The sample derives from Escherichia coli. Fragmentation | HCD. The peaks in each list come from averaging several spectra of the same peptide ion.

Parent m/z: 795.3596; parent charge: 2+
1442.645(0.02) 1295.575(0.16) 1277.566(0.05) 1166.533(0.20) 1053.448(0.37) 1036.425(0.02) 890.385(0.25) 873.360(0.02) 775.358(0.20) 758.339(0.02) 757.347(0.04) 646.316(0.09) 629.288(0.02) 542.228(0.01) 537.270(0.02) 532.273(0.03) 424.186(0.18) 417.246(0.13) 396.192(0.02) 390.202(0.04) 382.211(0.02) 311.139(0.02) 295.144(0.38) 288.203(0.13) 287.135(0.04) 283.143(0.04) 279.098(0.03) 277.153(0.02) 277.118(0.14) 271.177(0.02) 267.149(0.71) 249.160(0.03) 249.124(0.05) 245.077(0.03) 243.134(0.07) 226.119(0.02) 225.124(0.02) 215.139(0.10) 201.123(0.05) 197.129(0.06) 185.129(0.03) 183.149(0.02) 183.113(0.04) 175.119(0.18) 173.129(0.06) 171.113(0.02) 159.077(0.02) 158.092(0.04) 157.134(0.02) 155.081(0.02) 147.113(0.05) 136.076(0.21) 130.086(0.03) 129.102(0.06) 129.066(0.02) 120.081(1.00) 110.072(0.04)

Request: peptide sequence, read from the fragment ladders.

The neutral mass calculated from the precursor m/z 795.3596 and charge 2+ is 1588.705 Da.

y series (read from the C-terminus; start 19.018, water plus a proton):
y1 175.119: +156.101 = R
y2 288.203: +113.084 = L/I
y3 417.246: +129.043 = E
y4 532.273: +115.027 = D
y5 646.316: +114.043 = N
y6 775.358: +129.042 = E
y7 890.385: +115.027 = D
y8 1053.448: +163.063 = Y
y9 1166.533: +113.085 = L/I
y10 1295.575: +129.042 = E
y11 1442.645: +147.070 = F
How far from the last y ion to MH+? 147.07 = F

b ladder, starting at 1.007 for a proton, read from the N-terminus:
b2 295.144: +294.137 = tentatively F + F
b3 424.186: +129.042 = E
b4 537.270: +113.084 = L/I

Match = FFELYDENDELR, mass (calc.) = 1588.705 Da. The mass differences alone cannot distinguish L from I.

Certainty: 0.99
What each peak is: 175.119 (y1) | 288.203 (y2) | 417.246 (y3) | 532.273 (y4) | 646.316 (y5) | 775.358 (y6) | 890.385 (y7) | 1053.448 (y8) | 1166.533 (y9) | 1295.575 (y10) | 1442.645 (y11) | 295.144 (b2) | 424.186 (b3) | 537.270 (b4) | 158.092 (y1-NH3) | 271.177 (y2-NH3) | 629.288 (y5-NH3) | 757.347 (y6-H2O) | 758.339 (y6-NH3) | 873.360 (y7-NH3) | 1036.425 (y8-NH3) | 1277.566 (y10-H2O) | 267.149 (a2) | 396.192 (a3) | 215.139 (internal EL-CO) | 225.124 (internal EL-H2O) | 243.134 (internal EL) | 245.077 (internal DE) | 249.124 (internal FE-CO) | 249.160 (internal LY-CO) | 277.118 (internal FE) | 277.153 (internal LY) | 279.098 (internal YD) | 390.202 (internal FEL) | 120.081 (F immonium) | 136.076 (Y immonium)